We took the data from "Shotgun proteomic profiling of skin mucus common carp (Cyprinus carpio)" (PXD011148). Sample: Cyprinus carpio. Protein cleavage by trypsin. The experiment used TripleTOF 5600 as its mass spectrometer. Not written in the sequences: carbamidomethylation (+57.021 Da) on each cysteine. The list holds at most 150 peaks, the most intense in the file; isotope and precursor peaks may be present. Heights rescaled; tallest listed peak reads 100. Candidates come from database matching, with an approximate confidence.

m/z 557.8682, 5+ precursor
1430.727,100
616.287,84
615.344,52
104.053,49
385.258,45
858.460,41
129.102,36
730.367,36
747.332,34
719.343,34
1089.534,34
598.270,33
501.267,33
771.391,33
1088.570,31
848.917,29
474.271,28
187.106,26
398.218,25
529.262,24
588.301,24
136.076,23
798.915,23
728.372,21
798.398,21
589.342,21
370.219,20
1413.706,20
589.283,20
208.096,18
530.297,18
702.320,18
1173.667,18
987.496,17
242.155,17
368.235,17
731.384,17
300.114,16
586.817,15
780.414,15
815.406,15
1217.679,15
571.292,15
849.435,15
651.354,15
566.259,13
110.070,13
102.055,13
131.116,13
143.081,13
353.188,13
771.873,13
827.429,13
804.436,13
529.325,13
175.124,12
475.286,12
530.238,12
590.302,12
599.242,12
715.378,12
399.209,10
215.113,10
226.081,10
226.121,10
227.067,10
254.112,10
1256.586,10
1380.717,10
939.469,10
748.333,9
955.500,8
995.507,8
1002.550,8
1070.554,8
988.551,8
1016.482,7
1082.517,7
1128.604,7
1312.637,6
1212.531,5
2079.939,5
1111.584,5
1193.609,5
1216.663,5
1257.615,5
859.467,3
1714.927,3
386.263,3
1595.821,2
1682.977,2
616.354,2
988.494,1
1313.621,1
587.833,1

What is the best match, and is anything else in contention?
RPGSMSMQDVTSEYKTEKDTEPIR
Assignment confidence: near certain

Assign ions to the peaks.
102.055 [E immonium], 104.053 [M immonium], 136.076 [Y immonium], 368.235 [y3-NH3], 370.219 [a4], 385.258 [y3], 386.263 [y3 isotope], 398.218 [b4], 529.262 [b5], 598.270 [b6-H2O], 615.344 [y5], 616.287 [b6], 730.367 [y6], 747.332 [b7], 748.333 [b7 isotope], 798.398 [y13++], 848.917 [y14++], 858.460 [y7], 859.467 [y7 isotope], 987.496 [y8], 988.494 [y8 isotope], 1070.554 [y9-H2O], 1088.570 [y9], 1216.663 [y10], 1595.821 [y13]

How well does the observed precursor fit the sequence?
Against the calculated m/z of 557.8684, the error is -0.4 ppm.